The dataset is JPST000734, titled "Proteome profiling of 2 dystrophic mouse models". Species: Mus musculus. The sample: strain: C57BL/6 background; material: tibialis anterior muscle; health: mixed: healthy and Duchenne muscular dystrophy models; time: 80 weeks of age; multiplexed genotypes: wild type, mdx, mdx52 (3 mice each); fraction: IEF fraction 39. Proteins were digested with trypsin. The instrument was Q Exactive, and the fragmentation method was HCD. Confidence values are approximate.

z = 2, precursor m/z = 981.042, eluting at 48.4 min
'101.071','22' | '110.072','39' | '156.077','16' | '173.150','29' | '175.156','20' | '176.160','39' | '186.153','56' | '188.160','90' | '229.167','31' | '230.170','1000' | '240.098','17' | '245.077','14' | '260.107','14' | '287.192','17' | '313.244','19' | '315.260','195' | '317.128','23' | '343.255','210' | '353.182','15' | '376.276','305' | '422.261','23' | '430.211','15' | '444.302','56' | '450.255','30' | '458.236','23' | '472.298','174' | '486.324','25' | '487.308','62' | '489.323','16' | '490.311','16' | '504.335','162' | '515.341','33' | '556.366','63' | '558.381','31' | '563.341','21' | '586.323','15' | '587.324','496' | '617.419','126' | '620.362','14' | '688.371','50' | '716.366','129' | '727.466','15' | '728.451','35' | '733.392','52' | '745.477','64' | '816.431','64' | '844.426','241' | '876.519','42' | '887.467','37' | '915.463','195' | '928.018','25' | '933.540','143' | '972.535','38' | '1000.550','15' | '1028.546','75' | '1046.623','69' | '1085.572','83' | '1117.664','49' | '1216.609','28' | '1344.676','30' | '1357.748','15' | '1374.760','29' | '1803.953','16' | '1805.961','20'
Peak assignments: 376.276 is y1 +K[+229.1629], 504.335 is y2 +Q, 617.419 is y3 +L, 745.477 is y4 +Q, 876.519 is y5 +M, 933.540 is y6 +G, 1046.623 is y7 +L, 1117.664 is y8 +A, 1374.760 is y10 +EQ, 343.255 is b1 +[+229.1629]-I, 472.298 is b2 +E, 587.324 is b3 +D, 716.366 is b4 +E, 844.426 is b5 +Q, 915.463 is b6 +A, 1028.546 is b7 +L, 1085.572 is b8 +G, 1216.609 is b9 +M, 1344.676 is b10 +Q, 486.324 is y2-H2O, 487.308 is y2-NH3, 727.466 is y4-H2O, 728.451 is y4-NH3, 1357.748 is y10-NH3, 315.260 is a1, 444.302 is a2, 688.371 is a4, 816.431 is a5, 887.467 is a6, 1000.550 is a7, 972.535 is p-NH3++, 245.077 is internal-ED, 260.107 is internal-MQ, 317.128 is internal-GMQ, 430.211 is internal-LGMQ, 101.071 is Imm-Q, 230.170 is whole tag
Candidate: [+229.1629]-IEDEQALGMQLQK[+229.1629] (very high)
PTMs: a TMT 6/10/11-plex tag on the N-terminus and a TMT 6/10/11-plex tag on K13
Molecular formula: C79[13C]8H147N19[15N]2O27S
Calculated monoisotopic mass: 1960.0705 Da
Explained intensity: 85%
Backbone bonds with an ion: 12 of 12
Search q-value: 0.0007
Measured neutral mass: 1960.069 Da